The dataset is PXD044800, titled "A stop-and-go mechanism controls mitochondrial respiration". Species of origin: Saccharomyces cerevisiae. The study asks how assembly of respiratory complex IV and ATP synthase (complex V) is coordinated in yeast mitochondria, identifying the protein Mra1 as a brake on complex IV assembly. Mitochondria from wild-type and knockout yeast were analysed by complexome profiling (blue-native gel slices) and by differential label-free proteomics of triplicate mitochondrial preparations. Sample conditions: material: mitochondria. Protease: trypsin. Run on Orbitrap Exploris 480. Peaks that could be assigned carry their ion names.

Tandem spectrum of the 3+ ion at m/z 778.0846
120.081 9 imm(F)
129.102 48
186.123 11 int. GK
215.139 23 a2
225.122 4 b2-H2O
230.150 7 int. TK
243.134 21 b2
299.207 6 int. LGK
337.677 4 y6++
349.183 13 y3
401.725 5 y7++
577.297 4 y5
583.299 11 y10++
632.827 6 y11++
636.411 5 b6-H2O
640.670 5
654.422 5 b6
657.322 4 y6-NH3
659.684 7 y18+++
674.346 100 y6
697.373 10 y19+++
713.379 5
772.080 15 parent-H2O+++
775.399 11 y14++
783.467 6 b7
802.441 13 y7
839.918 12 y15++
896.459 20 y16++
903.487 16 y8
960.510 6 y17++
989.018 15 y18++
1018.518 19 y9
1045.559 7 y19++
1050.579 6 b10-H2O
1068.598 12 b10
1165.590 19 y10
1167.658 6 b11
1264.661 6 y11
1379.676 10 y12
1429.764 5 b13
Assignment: ELLGKLEGIDVFDTKPLDSSR (high, 99%)
Molecular formula: C103H170N26O35
Theoretical neutral mass: 2331.2322 Da
Mass error: -0.1 ppm
Share of listed intensity explained: 89%
Taxon: Saccharomyces cerevisiae
Precursor neutral mass: 2331.232 Da
Cleavage: one end was not made by the enzyme
Residues the ladder does not order: E1-L2, G8-I9, L17-D18, S19-R21